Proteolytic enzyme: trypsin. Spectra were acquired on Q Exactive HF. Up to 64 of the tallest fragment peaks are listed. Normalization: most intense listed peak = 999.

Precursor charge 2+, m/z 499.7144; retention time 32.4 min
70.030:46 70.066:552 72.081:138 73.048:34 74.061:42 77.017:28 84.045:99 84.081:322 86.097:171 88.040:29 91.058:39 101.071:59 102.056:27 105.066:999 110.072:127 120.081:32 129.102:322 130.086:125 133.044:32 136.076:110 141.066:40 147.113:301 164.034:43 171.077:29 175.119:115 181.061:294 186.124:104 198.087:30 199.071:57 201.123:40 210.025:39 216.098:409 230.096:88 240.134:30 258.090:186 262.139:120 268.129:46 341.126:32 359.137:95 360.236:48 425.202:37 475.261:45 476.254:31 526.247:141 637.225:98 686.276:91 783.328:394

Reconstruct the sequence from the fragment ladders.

Given a precursor m/z of 499.7144 and a charge of 2+, the neutral mass equals 997.414 Da.

y series, read from the C-terminus, starting from water plus a proton (19.018):
y1 147.113: +128.095 = K
y2 262.139: +115.026 = D
y3 425.202: +163.063 = Y
y4 526.247: +101.045 = T
y5 686.276: +160.029 = C(+57.02)
y6 783.328: +97.052 = P
Between the last y ion and the whole peptide (MH+): 215.09 = maybe N + T, or Q + S; order not shown

Sequence with mass gaps: (215.09 Da)PC[+57.0215]TYDK.

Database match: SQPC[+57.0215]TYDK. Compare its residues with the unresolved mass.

215.09 Da is SQ, whose residues add up to 215.091.
The whole peptide comes to 997.417 Da, against 997.414 measured.

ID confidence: 99%
Fragment annotation: 147.113 [y1] | 262.139 [y2] | 425.202 [y3] | 526.247 [y4] | 686.276 [y5] | 783.328 [y6] | 216.098 [b2] | 129.102 [y1-H2O] | 130.086 [y1-NH3] | 198.087 [b2-H2O] | 199.071 [b2-NH3] | 341.126 [int(PC[+57.0215]T-H2O)] | 359.137 [int(PC[+57.0215]T)] | 637.225 [int(PC[+57.0215]TYD)] | 70.066 [Imm-P] | 74.061 [Imm-T] | 84.045 [Imm-Q-NH3] | 84.081 [Imm-K-NH3] | 88.040 [Imm-D] | 101.071 [Imm-Q] | 133.044 [Imm-C(cam)] | 136.076 [Imm-Y]